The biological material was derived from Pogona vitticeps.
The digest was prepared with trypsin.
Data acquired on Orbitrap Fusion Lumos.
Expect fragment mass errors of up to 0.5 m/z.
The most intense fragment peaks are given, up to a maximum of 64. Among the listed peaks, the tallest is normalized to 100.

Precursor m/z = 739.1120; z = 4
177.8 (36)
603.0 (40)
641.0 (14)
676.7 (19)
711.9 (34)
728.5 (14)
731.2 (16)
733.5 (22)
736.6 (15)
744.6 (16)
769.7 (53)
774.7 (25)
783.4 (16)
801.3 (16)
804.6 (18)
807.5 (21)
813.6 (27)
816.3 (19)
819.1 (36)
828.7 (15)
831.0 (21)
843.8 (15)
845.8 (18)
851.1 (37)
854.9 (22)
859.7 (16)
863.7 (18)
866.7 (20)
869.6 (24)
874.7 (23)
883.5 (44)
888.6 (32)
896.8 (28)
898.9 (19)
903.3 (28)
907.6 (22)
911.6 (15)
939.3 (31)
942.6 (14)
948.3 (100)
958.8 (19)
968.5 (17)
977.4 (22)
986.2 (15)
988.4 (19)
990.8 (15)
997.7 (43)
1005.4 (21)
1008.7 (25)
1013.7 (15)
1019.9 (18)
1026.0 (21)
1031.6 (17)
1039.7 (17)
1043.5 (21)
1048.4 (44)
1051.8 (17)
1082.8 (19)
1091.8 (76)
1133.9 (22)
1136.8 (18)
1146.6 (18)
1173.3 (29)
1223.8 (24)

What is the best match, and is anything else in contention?
1. GFGFVTYSTVEEVDAAMNARPHKVDGR, confident, 99%

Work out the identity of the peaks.
948.3 (y17^2+), 1091.8 (y20^2+), 769.7 (y14^2+), 883.5 (y16^2+), 1048.4 (y19^2+), 997.7 (y18^2+), 819.1 (y15^2+), 711.9 (y13^2+), 1173.3 (y21^2+), 903.3 (b17^2+), 1223.8 (y22^2+), 816.3 (y22^3+), 641.0 (y11^2+)